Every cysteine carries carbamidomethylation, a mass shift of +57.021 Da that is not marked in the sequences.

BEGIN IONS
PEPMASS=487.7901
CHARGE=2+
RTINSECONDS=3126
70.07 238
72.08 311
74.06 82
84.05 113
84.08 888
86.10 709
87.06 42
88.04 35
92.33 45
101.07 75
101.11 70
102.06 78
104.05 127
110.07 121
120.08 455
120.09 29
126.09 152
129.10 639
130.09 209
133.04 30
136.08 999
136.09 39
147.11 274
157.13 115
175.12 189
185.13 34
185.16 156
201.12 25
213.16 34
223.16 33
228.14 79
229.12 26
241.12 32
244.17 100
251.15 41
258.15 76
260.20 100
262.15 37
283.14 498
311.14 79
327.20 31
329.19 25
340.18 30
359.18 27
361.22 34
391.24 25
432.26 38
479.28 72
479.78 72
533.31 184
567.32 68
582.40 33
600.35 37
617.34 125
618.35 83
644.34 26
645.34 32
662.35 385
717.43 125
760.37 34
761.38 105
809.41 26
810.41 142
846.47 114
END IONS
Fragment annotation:
- 147.11: y1 +K
- 260.20: y2 +L
- 391.24: y3 +M
- 717.43: y6 +VLN
- 846.47: y7 +E
- 258.15: b2 +KE
- 129.10: y1-H2O
- 130.09: y1-NH3
- 241.12: b2-NH3
- 340.18: b3-NH3
- 567.32: b5-NH3
- 101.11: a1
- 479.28: prec-NH3++
- 327.20: VLN internal
- 359.18: LNM internal
- 72.08: Imm-V
- 84.05: Imm-E-H2O
- 84.08: Imm-K-NH3
- 86.10: Imm-L/I
- 87.06: Imm-N
- 102.06: Imm-E
- 104.05: Imm-M
- 479.78: prec-NH3++ M+1
Peptide candidates: {"KEVLNMLK": "99%"}
Modifications: none
Error: +2.7 ppm
Explained intensity: 46%
Taxon: Mus musculus

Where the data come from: Species of origin: Mus musculus. The digesting enzyme was trypsin. Data were collected with HCD fragmentation on Q Exactive.